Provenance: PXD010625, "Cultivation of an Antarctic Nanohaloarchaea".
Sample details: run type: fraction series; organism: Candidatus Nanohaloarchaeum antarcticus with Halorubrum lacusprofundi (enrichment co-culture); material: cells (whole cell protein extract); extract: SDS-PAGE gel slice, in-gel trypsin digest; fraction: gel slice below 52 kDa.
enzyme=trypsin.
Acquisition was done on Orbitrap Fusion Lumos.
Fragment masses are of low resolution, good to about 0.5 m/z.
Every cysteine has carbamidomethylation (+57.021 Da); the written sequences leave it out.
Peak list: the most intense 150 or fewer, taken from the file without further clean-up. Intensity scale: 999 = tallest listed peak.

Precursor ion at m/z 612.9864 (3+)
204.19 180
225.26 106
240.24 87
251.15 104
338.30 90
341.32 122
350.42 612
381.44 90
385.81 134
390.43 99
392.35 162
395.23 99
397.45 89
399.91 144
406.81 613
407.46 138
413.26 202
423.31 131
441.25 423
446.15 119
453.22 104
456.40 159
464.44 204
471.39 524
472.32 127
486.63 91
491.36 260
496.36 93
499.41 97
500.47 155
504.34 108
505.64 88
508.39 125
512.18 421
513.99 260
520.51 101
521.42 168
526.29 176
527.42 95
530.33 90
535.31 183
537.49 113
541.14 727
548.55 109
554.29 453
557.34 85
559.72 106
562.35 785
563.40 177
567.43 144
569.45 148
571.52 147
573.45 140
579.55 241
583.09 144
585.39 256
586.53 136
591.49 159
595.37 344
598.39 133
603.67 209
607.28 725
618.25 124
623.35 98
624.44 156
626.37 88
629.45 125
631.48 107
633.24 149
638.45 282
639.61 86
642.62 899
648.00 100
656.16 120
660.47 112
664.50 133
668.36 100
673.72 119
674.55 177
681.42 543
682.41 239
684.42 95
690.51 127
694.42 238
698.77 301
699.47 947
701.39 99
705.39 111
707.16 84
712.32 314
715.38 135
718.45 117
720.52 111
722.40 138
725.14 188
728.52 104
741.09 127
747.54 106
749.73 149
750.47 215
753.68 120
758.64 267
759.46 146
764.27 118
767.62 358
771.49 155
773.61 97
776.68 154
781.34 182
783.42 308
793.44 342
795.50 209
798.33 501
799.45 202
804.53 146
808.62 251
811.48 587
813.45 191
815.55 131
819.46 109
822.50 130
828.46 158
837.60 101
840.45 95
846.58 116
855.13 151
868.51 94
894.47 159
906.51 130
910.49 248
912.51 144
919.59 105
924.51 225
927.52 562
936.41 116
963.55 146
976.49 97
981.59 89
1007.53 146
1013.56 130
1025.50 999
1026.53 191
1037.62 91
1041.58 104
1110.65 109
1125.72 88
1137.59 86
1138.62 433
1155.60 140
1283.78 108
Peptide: TDSHIGTVVDLHATSVGK 0.99
PTMs: none; Intensity explained: 37%; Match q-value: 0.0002; Measured neutral mass: 1835.937 Da; Order taken from the database: G6-T7, T14-V16, G17-K18
Fragment assignments: y2 at 204.19, y5 at 491.36, y6 at 562.35, y7 at 699.47, y7++ at 350.42, y9 at 927.52, y9++ at 464.44, y10++ at 513.99, y11 at 1125.72, y13 at 1283.78, y13++ at 642.62, y14++ at 698.77, y15++ at 767.62, y15+++ at 512.18, y16+++ at 541.14, y17++ at 868.51, b4 at 441.25, b5 at 554.29, b7 at 712.32, b9 at 910.49, b10 at 1025.50, b11 at 1138.62, b12++ at 638.45, y8-NH3 at 795.50, b8-H2O at 793.44, precursor-H2O+++ at 607.28